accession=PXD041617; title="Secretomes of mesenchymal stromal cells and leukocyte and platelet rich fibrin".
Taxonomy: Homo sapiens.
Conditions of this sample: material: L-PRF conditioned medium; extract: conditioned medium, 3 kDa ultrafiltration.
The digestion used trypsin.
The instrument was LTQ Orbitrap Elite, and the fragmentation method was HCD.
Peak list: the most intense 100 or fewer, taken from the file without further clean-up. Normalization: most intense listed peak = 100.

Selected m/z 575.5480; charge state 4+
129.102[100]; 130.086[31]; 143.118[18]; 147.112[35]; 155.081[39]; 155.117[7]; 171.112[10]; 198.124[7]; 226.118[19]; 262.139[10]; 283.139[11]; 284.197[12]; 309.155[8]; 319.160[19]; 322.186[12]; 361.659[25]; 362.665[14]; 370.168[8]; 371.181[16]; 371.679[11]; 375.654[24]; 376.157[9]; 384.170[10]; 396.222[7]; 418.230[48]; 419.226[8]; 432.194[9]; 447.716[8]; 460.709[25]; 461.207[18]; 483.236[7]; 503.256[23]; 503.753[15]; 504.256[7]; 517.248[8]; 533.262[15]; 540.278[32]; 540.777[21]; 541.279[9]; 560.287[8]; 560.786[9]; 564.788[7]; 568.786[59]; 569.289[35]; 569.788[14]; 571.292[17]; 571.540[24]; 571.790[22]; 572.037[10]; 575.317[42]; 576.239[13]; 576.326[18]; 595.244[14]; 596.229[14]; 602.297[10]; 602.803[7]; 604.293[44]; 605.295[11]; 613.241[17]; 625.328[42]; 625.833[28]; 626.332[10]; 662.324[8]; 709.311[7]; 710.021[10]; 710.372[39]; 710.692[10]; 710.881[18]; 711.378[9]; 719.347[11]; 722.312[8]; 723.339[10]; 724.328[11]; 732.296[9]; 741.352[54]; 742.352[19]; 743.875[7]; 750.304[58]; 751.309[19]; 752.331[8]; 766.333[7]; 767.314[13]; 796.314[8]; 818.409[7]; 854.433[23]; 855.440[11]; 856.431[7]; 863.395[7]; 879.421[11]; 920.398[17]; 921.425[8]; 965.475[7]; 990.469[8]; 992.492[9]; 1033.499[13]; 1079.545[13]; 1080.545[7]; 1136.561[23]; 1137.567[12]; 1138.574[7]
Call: (carb)-KAEEEHLGILGPQLHADVGDK (prob. 0.90)
Modifications: carbamylation on the N-terminus
Molecular formula: C99H159N29O34
Monoisotopic mass: 2298.1604 Da
Precursor error: +1.1 ppm
Matched intensity: 76%
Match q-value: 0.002
Stretches of unproven order: A2-H6, G8-I9, P12-Q13
What each peak is:
129.102,y1-H2O
130.086,y1-NH3
143.118,int(LG-CO)
147.112,y1
155.081,int(GP)
171.112,int(LG)
226.118,b2-NH3
262.139,y2
283.139,int(GPQ)
284.197,int(LGI)
319.160,y3
322.186,int(LHA)
371.181,y7^2
371.679,y7^2 13C
375.654,b6-NH3^2
376.157,b6-NH3^2 13C
384.170,b6^2
396.222,int(LGPQ)
418.230,y4
432.194,b7-NH3^2
460.709,b8-NH3^2
461.207,b8-NH3^2 13C
483.236,y9-NH3^2
517.248,b9-NH3^2
533.262,y5
540.278,y10^2
540.777,y10^2 13C
541.279,y10^2 13C2
568.786,y11^2
569.289,y11^2 13C
569.788,y11^2 13C2
571.292,precursor-NH3^4
571.540,precursor-NH3^4 13C
571.790,precursor-NH3^4 13C2
572.037,precursor-NH3^4 13C3
602.297,b11-NH3^2
602.803,b11-NH3^2 13C
604.293,y6
605.295,y6 13C
613.241,b5-NH3
625.328,y12^2
625.833,y12^2 13C
626.332,y12^2 13C2
662.324,int(PQLHAD)
710.021,y20^3
710.372,y14^2
723.339,y7-H2O
724.328,y7-NH3
741.352,y7
742.352,y7 13C
750.304,b6-NH3
751.309,b6-NH3 13C
854.433,y8
855.440,y8 13C
863.395,b7-NH3
920.398,b8-NH3
965.475,y9-NH3
1033.499,b9-NH3
1079.545,y10
1080.545,y10 13C
1136.561,y11
1137.567,y11 13C
1138.574,y11 13C2